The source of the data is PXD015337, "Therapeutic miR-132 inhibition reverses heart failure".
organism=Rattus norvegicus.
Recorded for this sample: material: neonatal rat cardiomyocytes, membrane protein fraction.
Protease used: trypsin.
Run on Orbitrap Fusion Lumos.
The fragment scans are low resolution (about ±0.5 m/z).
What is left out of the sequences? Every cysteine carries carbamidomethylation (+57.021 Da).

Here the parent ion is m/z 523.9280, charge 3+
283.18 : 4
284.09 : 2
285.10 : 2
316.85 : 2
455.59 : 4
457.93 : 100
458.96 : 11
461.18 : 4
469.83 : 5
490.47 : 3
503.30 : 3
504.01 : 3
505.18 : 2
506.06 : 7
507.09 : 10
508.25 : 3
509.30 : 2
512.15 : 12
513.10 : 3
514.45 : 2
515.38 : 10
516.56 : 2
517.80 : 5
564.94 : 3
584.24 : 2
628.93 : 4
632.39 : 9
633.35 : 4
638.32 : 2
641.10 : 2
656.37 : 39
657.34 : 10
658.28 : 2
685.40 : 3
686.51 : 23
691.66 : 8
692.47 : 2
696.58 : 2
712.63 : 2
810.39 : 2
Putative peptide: TSTNHDPGKPLSGMK
Probability: 0.99
Modified residues: none
Formula: C65H108N20O23S
Bond coverage: 5 of 14
Source protein: Ubiquinone biosynthesis O-methyltransferase, mitochondrial (Coq3, Q63159)
Position in protein: 135-149
Taxon: Rattus norvegicus
Residues the ladder does not order: T1-H5, P7-G8, P10-M14
Peak annotations: 632.39 is y6, 457.93 is y9 2+, 515.38 is y10 2+, 656.37 is b6, 810.39 is b8, 469.83 is b9 2+, 712.63 is b14 2+, 507.09 is y10-NH3 2+, 633.35 is y6 M+1, 657.34 is b6 M+1